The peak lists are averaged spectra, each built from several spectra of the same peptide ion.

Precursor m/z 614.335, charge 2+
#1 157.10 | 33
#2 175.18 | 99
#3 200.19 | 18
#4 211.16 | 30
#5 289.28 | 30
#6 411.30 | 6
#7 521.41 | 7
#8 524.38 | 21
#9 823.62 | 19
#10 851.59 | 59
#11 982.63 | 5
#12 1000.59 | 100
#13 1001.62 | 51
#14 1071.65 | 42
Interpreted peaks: 175.18 y1; 1000.59 y9; 1071.65 y10; 524.38 b5; 851.59 b8; 157.10 y1-18; 982.63 y9-18; 211.16 b2-17; 200.19 a2; 823.62 a8; 1001.62 y9 isotope
Possible peptides:
- RAPAQVVEAMR [high]
Molecular formula: C51H90N18O15S; Share of listed intensity explained: 92%

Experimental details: Material from Zea mays was analysed. Ion dissociation was performed by HCD. Low-resolution MS/MS; allow 0.5 m/z on fragment masses.